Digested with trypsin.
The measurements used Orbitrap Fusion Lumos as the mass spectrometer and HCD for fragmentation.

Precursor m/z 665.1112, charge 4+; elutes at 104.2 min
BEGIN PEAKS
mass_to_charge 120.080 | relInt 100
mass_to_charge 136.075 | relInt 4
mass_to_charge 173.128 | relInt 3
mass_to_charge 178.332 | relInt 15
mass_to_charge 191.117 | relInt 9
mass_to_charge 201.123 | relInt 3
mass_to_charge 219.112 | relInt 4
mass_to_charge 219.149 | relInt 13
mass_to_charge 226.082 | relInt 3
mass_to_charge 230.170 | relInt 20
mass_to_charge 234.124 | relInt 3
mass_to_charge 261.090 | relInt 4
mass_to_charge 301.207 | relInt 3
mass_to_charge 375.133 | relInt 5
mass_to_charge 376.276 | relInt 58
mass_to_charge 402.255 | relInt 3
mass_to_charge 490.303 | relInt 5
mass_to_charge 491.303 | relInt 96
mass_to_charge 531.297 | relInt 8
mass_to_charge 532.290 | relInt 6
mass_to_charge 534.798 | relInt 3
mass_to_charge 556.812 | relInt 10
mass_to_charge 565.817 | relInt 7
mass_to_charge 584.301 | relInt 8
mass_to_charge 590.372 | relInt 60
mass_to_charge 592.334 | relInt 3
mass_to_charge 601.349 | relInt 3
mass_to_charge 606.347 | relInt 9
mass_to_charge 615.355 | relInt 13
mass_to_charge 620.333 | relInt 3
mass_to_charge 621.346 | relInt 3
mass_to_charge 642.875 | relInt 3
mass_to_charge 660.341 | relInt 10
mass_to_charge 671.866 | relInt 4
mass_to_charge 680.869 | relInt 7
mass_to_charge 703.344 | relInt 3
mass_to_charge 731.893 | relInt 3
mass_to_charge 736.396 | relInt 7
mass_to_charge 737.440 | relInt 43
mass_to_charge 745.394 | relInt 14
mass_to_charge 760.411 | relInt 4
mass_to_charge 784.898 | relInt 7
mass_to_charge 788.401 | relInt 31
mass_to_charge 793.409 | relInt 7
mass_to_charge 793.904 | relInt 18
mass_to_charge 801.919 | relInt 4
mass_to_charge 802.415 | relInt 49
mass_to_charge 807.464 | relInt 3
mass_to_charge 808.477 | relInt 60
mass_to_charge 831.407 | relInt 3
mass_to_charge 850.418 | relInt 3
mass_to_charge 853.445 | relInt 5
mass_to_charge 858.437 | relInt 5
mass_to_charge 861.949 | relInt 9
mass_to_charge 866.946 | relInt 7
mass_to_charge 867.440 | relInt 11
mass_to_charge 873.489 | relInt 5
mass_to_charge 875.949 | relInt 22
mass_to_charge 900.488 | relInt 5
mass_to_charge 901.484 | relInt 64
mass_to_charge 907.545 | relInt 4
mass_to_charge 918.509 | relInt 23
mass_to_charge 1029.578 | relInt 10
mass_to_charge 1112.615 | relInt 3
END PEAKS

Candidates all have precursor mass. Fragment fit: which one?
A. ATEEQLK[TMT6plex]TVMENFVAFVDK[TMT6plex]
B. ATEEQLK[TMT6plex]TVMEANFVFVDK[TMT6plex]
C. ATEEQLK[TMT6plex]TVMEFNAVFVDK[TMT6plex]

ATEEQLK[TMT6plex]TVMENFVAFVDK[TMT6plex], listed as A. Ion matches (b and y): 13 for A, 9 for B and 11 for C.

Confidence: confident
Explained peaks: 120.080: imm. F; 491.303: y2; 590.372: y3; 808.477: y5; 376.276: y1; 802.415: b12++; 737.440: y4; 875.949: b13++; 230.170: intact tag; 793.904: b12-NH3++; 745.394: b11++; 615.355: b9++; 867.440: b13-NH3++; 1029.578: b7; 556.812: b8-H2O++; 606.347: b9-H2O++; 191.117: int(AF-CO); 680.869: b10++; 565.817: b8++; 793.409: b12-H2O++; 866.946: b13-H2O++; 375.133: int(MEN); 261.090: int(ME); 671.866: b10-H2O++; 907.545: y6; 219.112: int(AF); 201.123: int(TV); 1112.615: b8-H2O; 173.128: int(TV-CO)